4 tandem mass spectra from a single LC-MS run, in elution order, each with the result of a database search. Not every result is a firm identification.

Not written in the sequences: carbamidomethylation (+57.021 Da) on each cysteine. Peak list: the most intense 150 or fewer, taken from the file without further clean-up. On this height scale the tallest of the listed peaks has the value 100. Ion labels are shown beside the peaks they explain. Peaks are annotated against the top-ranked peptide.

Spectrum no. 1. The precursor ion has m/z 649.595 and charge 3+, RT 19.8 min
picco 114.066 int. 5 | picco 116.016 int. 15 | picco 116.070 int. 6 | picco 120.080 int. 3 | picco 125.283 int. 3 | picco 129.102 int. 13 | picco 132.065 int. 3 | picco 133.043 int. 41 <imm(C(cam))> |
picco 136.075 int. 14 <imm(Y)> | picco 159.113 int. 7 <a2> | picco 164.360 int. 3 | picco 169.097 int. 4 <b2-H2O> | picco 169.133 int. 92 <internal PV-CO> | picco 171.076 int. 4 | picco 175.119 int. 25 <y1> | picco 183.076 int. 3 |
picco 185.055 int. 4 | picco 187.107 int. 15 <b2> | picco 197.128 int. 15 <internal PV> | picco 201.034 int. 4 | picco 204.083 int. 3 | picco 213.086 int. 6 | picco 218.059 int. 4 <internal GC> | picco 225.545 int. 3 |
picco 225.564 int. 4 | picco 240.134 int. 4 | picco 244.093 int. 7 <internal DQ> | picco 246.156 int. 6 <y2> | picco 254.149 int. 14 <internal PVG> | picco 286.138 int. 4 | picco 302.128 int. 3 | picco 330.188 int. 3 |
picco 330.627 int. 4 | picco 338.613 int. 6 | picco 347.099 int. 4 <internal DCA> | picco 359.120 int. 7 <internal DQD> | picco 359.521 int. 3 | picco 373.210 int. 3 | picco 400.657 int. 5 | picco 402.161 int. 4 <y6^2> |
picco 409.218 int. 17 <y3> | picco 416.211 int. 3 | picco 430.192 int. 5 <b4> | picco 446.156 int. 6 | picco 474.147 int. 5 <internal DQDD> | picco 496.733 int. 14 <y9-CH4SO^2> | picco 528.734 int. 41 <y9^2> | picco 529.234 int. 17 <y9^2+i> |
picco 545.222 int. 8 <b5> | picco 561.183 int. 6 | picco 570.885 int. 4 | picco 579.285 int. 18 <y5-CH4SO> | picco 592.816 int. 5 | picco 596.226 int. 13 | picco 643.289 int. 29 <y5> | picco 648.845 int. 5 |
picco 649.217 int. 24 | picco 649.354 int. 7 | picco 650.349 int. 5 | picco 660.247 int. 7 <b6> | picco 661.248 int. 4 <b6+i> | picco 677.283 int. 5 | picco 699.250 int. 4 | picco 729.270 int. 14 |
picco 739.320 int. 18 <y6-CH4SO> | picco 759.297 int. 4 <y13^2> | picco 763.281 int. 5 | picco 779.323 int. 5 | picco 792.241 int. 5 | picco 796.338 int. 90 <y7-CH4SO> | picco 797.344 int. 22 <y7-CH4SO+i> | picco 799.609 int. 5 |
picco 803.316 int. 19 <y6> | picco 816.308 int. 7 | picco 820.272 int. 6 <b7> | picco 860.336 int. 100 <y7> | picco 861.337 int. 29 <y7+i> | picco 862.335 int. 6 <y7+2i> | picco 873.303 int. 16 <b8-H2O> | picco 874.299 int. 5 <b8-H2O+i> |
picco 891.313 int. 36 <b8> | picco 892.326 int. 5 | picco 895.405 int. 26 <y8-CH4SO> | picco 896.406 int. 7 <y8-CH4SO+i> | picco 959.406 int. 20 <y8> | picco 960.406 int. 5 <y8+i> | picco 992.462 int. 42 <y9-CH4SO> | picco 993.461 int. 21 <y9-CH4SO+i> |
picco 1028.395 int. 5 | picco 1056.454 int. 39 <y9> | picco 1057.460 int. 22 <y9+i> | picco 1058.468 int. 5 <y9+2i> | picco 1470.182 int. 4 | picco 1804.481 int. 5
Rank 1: VSDQDDCAPVGCSM[+15.9949]YAR, probability 0.99
Modified residues: oxidation on M14
Formula: C76H119N23O31S3
Bonds covered: 13 of 16
Neutral mass: 1945.763 Da
Residues the ladder does not order: V1-S2, D3-Q4, S13-M14

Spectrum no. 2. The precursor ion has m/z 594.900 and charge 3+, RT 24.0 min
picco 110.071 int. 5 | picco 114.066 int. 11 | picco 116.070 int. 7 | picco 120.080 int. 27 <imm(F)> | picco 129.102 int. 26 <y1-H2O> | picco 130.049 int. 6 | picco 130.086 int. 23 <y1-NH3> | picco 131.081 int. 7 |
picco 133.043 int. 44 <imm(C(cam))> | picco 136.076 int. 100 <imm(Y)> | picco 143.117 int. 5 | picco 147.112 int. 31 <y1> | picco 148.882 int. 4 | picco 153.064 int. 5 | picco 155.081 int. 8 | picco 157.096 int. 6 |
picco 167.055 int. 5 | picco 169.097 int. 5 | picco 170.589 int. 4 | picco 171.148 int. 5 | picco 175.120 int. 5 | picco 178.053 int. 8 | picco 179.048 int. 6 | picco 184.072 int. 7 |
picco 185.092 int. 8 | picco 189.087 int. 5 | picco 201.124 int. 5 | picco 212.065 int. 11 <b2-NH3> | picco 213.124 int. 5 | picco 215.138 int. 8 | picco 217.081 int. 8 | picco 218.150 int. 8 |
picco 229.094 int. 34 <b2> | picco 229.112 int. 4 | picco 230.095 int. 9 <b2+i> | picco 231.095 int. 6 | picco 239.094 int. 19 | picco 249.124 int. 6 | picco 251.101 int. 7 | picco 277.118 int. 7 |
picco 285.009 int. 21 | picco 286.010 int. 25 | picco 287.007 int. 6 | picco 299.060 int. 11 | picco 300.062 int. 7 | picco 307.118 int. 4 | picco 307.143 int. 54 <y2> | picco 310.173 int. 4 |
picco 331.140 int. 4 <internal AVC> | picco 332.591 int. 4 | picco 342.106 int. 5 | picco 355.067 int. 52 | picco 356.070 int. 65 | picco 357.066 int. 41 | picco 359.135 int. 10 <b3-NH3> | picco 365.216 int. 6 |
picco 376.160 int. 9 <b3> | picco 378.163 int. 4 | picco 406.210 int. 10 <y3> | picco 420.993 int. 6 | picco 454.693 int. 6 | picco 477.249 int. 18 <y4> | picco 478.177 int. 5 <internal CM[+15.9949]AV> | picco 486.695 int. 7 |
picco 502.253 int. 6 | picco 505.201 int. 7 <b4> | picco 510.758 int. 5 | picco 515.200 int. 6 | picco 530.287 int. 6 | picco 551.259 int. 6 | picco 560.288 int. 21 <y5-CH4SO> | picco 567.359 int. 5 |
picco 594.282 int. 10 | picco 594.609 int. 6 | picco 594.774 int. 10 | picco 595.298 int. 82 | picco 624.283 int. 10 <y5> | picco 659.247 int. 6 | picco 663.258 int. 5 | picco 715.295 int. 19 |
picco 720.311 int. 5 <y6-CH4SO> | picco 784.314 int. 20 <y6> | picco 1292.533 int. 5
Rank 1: NNFESEDYCM[+15.9949]AVCK, probability 0.99
Modified residues: oxidation on M10
Formula: C72H107N19O28S3
Bonds covered: 9 of 13
Neutral mass: 1781.678 Da
Residues the ladder does not order: S5-Y8

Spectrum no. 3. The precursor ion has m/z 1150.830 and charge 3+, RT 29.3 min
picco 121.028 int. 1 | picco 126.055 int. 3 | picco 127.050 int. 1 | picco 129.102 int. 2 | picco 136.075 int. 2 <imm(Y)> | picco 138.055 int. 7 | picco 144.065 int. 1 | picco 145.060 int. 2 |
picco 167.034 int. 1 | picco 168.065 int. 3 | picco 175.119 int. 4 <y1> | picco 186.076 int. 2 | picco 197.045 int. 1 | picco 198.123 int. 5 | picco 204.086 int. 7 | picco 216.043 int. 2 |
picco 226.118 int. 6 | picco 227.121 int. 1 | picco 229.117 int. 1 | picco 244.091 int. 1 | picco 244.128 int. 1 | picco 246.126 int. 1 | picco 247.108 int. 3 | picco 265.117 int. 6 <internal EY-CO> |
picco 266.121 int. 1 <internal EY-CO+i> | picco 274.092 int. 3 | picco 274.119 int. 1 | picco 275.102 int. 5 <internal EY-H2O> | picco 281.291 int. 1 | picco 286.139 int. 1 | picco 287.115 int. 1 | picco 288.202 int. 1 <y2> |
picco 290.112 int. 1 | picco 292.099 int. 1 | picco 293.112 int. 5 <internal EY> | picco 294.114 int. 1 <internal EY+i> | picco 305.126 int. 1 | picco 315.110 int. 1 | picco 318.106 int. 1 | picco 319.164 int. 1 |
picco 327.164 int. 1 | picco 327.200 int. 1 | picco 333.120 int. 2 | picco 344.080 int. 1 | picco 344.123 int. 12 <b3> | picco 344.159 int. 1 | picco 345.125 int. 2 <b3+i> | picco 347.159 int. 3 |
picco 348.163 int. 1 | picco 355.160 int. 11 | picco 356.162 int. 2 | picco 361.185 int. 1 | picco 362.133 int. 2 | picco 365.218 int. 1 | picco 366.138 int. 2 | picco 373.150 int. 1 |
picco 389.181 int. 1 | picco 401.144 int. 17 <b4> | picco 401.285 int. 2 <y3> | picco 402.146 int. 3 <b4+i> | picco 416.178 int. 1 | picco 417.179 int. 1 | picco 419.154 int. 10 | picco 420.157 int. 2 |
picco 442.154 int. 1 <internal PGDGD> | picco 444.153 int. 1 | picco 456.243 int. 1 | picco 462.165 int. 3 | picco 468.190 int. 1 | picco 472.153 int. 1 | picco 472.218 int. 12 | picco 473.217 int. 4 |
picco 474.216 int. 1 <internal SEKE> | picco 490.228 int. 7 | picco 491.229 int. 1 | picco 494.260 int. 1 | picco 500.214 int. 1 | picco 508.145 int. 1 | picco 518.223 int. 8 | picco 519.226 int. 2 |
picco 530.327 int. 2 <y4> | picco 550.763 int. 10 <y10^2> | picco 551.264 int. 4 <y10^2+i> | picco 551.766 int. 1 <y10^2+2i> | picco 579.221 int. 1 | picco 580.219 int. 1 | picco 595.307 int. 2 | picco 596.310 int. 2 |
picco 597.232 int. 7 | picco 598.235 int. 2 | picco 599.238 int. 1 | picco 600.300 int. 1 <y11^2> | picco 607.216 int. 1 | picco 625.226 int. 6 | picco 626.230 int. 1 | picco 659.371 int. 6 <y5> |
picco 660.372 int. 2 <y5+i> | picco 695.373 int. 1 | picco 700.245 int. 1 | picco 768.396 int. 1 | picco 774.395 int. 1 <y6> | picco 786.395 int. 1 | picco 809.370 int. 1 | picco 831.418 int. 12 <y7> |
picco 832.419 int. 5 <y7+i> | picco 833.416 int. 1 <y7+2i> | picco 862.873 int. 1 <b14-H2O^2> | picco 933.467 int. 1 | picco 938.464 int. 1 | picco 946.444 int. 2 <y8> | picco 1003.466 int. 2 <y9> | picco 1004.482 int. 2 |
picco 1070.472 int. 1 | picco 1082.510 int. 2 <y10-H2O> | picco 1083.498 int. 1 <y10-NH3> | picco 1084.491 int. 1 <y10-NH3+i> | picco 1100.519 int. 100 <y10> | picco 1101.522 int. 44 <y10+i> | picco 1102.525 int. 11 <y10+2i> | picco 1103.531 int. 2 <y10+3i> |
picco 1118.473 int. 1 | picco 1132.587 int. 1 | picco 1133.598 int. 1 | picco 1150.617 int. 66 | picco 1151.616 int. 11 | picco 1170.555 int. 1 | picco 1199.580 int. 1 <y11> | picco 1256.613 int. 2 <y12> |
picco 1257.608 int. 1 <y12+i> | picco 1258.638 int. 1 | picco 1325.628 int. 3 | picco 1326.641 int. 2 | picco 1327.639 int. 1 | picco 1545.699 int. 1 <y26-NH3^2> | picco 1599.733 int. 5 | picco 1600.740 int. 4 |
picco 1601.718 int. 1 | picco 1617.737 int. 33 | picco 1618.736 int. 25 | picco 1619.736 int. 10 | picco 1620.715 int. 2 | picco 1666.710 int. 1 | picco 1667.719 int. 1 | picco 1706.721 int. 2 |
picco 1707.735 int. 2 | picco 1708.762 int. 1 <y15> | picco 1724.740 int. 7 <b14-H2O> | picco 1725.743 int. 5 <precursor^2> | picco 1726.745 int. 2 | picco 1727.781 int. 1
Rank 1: [+43.0058]-QGN[+0.9840]GNKFYSEKECREYCGVPGDGDEELLR, probability 0.80 or [+43.0058]-Q[+0.9840]GNGNKFYSEKECREYCGVPGDGDEELLR, probability 0.05
Neutral mass: 3449.468 Da

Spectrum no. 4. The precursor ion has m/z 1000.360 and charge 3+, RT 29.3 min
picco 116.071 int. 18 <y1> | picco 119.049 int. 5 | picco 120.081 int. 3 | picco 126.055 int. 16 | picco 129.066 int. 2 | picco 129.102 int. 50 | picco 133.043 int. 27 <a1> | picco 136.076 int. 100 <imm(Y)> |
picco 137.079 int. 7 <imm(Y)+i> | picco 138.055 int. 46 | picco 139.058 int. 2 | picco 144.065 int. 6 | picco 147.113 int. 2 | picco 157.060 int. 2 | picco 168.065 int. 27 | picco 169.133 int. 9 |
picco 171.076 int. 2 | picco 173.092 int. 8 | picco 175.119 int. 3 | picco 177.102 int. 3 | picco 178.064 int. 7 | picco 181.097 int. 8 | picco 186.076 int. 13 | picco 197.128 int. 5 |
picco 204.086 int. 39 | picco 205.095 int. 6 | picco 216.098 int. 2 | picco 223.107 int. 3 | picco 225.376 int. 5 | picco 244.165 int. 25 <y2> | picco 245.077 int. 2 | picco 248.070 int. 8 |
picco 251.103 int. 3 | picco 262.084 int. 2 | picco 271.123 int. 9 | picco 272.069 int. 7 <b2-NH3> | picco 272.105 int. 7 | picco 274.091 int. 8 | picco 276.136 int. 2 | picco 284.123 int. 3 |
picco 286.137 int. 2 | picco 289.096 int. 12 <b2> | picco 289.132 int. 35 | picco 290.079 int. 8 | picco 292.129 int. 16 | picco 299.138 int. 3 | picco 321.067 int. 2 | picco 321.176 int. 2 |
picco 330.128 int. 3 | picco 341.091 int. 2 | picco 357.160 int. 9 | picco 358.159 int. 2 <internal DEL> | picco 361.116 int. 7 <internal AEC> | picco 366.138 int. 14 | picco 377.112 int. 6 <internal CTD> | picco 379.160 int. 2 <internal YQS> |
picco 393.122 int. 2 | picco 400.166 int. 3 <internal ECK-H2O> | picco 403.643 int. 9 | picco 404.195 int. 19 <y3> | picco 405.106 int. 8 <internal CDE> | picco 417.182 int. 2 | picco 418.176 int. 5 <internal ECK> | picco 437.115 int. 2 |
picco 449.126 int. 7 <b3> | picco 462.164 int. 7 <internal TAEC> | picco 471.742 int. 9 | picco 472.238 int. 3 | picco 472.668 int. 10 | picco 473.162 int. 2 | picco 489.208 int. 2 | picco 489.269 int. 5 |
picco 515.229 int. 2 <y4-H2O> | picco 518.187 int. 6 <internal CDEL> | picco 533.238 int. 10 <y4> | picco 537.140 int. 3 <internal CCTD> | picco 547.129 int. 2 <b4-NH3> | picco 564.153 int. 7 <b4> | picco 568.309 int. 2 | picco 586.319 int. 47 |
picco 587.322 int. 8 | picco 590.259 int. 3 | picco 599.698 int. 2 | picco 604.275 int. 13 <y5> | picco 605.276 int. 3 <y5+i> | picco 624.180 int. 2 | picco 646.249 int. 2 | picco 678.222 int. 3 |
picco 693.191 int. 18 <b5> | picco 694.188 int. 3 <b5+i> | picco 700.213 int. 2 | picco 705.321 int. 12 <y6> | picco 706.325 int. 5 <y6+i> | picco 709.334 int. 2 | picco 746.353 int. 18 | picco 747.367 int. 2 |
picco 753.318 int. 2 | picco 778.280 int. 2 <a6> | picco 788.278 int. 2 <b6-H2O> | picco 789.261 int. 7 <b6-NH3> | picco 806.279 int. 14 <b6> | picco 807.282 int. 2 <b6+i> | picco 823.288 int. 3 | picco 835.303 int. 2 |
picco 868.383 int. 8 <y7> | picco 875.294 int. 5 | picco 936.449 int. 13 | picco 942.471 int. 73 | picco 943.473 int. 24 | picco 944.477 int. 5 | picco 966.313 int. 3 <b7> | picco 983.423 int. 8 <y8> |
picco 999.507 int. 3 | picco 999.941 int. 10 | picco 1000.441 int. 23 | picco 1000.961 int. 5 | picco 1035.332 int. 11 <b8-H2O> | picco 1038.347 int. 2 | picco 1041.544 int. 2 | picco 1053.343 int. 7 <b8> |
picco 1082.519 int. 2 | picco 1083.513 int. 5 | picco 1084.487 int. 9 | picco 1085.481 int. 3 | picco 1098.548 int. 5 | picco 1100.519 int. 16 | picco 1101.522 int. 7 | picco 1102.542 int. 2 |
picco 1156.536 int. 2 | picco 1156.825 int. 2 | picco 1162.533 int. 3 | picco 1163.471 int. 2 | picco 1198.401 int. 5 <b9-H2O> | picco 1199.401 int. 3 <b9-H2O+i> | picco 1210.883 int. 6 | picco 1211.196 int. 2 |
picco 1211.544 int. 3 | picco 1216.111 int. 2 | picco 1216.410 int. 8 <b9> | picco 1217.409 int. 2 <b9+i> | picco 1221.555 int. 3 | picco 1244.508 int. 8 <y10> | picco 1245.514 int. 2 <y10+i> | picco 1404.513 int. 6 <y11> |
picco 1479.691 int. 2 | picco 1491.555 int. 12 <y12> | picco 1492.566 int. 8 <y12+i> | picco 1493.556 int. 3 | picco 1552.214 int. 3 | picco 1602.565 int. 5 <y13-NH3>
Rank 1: CQCDELCSYYQSCCTDYTAECKP with an M+1 precursor, probability 0.65 or CQCDELCSYYQ[+0.9840]SCCTDYTAECKP, probability 0.25
Neutral mass: 2998.058 Da (M+1 peak)
Likely also present: GFAGDGKLCSDIDECEM[+15.9949]GVPVCPPASSK, charge 3, m/z 1000.43; its peaks: y1 147.11, b2 205.10, b3 276.14, y3 321.18, y5 489.27, y6 586.32, y7 746.35, y9 942.47, y10 1041.54, b12 1221.56

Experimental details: Sample organism: Homo sapiens. Sample conditions: material: urine; clinical group: healthy; extract: protein fraction (ultrafiltration retentate, digested); fraction: fraction 3-5; method: LC-MS/MS, Q Exactive. Ion dissociation was performed by HCD.